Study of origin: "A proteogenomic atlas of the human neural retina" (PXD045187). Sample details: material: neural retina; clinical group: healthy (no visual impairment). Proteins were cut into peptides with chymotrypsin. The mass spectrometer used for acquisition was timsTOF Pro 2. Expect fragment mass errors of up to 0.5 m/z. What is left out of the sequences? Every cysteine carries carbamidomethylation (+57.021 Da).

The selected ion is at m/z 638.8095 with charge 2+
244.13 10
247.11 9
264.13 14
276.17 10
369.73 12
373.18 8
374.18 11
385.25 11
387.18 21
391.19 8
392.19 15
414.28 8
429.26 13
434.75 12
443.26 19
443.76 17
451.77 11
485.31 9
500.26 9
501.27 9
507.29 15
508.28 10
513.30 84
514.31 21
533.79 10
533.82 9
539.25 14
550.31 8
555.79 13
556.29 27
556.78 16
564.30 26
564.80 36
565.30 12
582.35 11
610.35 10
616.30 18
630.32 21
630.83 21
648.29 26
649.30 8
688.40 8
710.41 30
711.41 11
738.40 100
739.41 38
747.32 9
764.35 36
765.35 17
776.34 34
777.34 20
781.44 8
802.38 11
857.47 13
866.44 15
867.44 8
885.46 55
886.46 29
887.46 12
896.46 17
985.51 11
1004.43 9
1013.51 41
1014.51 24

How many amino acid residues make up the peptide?
The peptide is 10 residues long.

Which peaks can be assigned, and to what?
264.13 (y(2) +NM), 392.19 (y(3) +Q), 539.25 (y(4) +F), 764.35 (y(6) +PQ), 385.25 (b(3) +LRD), 513.30 (b(4) +Q), 610.35 (b(5) +P), 738.40 (b(6) +Q), 885.46 (b(7) +F), 1013.51 (b(8) +Q), 247.11 (y(2)-NH3), 374.18 (y(3)-H2O), 747.32 (y(6)-NH3), 485.31 (a(4)), 582.35 (y(9)^2 or a(5)), 514.31 (b(4) iso1), 739.41 (b(6) iso1), 765.35 (y(6) iso1), 886.46 (b(7) iso1), 1014.51 (b(8) iso1)

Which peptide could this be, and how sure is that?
{"LRDQPQFQNM": "very high, 99%"}

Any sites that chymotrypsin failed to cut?
n = 2; after L1 and F7.

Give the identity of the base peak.
The ion b(6) accounts for m/z 738.40: the first 6 residues (LRDQPQ), charge 1+.